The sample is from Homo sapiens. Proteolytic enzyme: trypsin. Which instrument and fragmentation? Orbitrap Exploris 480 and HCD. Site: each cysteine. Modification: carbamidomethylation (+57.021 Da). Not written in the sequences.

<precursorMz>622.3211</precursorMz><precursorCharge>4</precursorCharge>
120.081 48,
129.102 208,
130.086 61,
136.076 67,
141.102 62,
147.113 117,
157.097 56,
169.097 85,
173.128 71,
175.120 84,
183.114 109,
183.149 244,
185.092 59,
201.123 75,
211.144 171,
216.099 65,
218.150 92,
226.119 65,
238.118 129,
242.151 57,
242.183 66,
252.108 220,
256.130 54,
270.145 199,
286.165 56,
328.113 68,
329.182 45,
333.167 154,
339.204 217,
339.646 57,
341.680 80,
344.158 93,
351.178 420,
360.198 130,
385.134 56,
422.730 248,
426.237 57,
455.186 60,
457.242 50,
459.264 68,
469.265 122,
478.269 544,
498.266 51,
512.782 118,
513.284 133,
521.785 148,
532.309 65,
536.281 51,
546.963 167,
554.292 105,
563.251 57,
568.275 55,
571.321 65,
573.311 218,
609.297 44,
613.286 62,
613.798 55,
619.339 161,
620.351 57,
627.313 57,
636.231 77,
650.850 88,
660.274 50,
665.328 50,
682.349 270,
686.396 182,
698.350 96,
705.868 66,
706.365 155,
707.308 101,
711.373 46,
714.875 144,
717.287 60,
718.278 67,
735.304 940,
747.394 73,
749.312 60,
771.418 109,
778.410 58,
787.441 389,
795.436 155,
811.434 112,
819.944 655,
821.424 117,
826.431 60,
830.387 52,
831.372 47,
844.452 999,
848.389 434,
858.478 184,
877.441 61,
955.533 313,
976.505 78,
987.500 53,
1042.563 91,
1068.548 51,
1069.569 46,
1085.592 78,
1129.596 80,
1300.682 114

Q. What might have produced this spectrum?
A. HNVPDDGLPLQSQQLPQSGKEAK
Probability correct: 99%

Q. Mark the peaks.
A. 129.102 [y_1-H2O], 130.086 [y_1-NH3], 147.113 [y_1], 183.149 [internal-LP-CO], 201.123 [y_2-NH3], 211.144 [internal-LP], 216.099 [internal-QS], 218.150 [y_2], 226.119 [internal-PQ], 242.151 [internal-LQ], 252.108 [b_2], 328.113 [internal-PDD], 329.182 [y_3-H2O], 333.167 [b_3-H2O], 339.204 [internal-PLQ], 339.646 [b_6 2+], 344.158 [internal-QSQ], 351.178 [b_3], 385.134 [internal-PDDG], 422.730 [y_8 2+], 426.237 [internal-PLQS], 457.242 [internal-LQSQ], 498.266 [internal-PQSGK], 532.309 [y_5], 546.963 [y_15 3+], 554.292 [internal-PLQSQ], 563.251 [b_5], 619.339 [y_6], 627.313 [internal-PQSGKE], 650.850 [y_12 2+], 660.274 [b_6-H2O], 682.349 [internal-PLQSQQ], 705.868 [y_13-H2O 2+], 706.365 [y_13-NH3 2+], 707.308 [a_7], 714.875 [y_13 2+], 718.278 [b_7-NH3], 735.304 [b_7], 747.394 [y_7], 771.418 [y_14 2+], 811.434 [y_15-NH3 2+], 819.944 [y_15 2+], 844.452 [y_8], 848.389 [b_8], 1068.548 [y_20 2+], 1085.592 [y_10], 1300.682 [y_12]

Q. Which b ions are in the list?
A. b2, b3, b5, b6, b7 and b8.

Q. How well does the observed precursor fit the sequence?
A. Referenced to the computed m/z of 622.3213, the error is -0.3 ppm.

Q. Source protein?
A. Tuftelin-interacting protein 11 (TFIP11, Q9UBB9), residues 289 to 311.

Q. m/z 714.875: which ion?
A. What appears at m/z 714.875 is y_13 2+, namely the last 13 residues (QSQQLPQSGKEAK), charge 2+.